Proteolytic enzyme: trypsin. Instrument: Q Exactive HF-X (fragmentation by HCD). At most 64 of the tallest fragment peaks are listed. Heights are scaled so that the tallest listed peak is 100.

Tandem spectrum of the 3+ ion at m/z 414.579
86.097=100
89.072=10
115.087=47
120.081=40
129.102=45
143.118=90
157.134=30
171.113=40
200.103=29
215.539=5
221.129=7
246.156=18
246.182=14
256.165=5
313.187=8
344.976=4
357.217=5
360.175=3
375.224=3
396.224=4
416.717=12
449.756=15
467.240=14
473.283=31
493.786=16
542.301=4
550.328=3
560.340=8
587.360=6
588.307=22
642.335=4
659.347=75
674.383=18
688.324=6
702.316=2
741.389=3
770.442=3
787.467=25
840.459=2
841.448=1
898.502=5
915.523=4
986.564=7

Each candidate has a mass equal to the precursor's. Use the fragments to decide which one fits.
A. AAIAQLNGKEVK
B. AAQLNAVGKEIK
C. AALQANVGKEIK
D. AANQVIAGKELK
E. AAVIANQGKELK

Final answer: A, AAIAQLNGKEVK. Number of matched b and y ions: 10 for A, 1 for B, 5 for C, 1 for D and 1 for E.

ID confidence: 99%
Annotation:
- 86.097: imm L/I
- 115.087: a2+
- 129.102: y1-H2O+
- 787.467: y7+
- 674.383: y6+
- 493.786: y9++
- 449.756: y8-NH3++
- 246.182: y2+
- 313.187: internal-IAQ
- 560.340: y5+
- 986.564: y9+
- 256.165: b3+
- 357.217: y3-H2O+
- 898.502: y8-NH3+
- 915.523: y8+
- 550.328: y10++
- 770.442: y7-NH3+
- 375.224: y3+